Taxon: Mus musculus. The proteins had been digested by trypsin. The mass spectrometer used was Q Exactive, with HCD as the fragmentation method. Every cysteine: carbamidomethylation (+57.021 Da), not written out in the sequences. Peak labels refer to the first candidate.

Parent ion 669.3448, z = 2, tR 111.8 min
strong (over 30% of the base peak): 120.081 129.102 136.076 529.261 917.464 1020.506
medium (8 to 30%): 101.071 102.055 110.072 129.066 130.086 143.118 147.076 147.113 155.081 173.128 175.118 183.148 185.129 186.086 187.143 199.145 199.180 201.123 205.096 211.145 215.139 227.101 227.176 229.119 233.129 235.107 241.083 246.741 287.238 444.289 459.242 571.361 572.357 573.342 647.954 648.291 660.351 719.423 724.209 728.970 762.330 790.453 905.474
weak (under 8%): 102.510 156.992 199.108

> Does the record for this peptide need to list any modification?
Negative.

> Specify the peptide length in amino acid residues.
12 amino acid residues.

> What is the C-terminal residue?
The residue is arginine (R).

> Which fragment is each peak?
| m/z | ion |
|---|---|
| 175.118 | y1 |
| 444.289 | y4 |
| 572.357 | y5 |
| 719.423 | y6 |
| 790.453 | y7 |
| 905.474 | y8 |
| 1020.506 | y9 |
| 205.096 | b2 |
| 101.071 | imm. Q |
| 120.081 | imm. F |

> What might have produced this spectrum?
FGIDDAFQGLVR (prob. 0.99)

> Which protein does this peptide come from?
GTP-binding protein Rit2 (Rit2, P70425), residues 168 to 179.